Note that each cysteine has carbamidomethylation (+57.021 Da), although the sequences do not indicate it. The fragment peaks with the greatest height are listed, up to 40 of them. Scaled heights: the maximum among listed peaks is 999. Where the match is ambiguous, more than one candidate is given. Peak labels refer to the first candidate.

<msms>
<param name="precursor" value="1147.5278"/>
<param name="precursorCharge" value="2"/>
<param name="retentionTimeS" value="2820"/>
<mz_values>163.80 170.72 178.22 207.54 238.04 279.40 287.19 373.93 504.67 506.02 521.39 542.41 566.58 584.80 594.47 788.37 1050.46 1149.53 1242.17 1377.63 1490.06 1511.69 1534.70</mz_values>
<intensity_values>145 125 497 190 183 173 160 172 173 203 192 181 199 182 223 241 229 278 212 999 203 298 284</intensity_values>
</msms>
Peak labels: 788.37 (y6), 1050.46 (y8), 1149.53 (y9), 1511.69 (y12)
Peptide candidates:
1) YAASNYLYAQVFDNCPELR 60%
Observed mass: 2293.041 Da

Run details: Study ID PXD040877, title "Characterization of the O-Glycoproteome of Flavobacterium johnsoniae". Species sampled: Flavobacterium johnsoniae UW101. Sample details: strain: UW101; extract: SDS-PAGE gel bands, trypsin digest. Proteolysis: trypsin. The mass spectrometer was Orbitrap Fusion Lumos.